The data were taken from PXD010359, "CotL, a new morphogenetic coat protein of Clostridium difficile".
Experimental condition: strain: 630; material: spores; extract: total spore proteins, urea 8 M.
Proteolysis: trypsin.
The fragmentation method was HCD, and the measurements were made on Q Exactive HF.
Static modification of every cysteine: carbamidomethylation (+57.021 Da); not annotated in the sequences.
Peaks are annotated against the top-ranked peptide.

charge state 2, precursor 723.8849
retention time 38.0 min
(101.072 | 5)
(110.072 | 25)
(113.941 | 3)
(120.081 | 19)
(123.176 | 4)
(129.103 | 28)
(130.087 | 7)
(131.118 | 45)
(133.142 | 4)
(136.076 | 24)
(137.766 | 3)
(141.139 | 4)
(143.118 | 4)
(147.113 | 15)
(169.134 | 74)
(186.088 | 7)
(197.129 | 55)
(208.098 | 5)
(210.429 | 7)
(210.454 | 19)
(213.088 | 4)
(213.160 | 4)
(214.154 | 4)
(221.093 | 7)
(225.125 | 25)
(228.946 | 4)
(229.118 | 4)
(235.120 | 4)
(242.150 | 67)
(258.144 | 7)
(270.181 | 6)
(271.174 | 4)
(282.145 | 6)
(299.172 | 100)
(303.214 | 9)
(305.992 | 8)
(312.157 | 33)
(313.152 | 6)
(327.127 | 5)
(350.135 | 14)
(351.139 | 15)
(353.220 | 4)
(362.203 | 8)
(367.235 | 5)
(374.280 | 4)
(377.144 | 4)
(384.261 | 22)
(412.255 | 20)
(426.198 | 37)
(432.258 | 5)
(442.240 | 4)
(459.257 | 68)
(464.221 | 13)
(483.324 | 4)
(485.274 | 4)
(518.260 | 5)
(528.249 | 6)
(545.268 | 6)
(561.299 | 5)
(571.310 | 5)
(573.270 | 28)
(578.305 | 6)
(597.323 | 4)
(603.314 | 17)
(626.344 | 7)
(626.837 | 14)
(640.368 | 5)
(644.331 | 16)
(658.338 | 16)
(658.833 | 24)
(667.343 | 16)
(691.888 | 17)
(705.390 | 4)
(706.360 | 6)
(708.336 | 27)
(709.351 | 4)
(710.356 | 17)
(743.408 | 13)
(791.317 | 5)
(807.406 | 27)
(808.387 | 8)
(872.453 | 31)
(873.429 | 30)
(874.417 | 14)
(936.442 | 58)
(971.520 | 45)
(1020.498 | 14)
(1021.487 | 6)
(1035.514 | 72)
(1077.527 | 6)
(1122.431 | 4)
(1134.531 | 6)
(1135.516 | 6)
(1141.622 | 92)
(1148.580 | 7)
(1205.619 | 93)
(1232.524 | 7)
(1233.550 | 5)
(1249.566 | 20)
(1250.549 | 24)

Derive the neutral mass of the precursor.
M = (m/z − 1.00728) × 2 = 1445.755 Da.

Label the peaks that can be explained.
y(1) +K (147.11), y(2) +R (303.21), y(3) +E (432.26), y(4) +E (561.30), y(5) +M(ox) (708.34), y(6) +V (807.41), y(7) +E (936.44), y(8) +V (1035.51), y(8)^2 (518.26), y(10) +GL (1205.62), y(10)^2 (603.31), y(11)^2 +Q (667.34), b(2) +IQ (242.15), b(3) +G (299.17), b(4) +L (412.26), b(6) +VE (640.37), y(1)-18 (129.10), y(1)-17 (130.09), y(6)-64 (743.41), y(7)-64 (872.45), y(8)-64 (971.52), y(10)-64 (1141.62), y(10)-64^2 (571.31), y(11)-18^2 (658.34), y(11)-17^2 (658.83), b(2)-17 (225.13), b(3)-17 (282.15), a(2) (214.15), a(3) (271.17), a(4) (384.26), parent-64^2 (691.89), int GLV (270.18), imm Q (101.07)

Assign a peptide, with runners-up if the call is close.
* IQGLVEVM(ox)EERK (confidence 99%)

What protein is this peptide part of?
(R)-2-hydroxyisocaproyl-CoA dehydratase alpha subunit (hadB, Q5U924), residues 390 to 401 (other genes whose proteins hold it: 2).

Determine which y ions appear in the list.
y1, y2, y3, y4, y5, y6, y7, y8, y10 and y11.

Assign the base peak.
Peak m/z 299.172 -> b(3): the first 3 residues (IQG), charge 1+.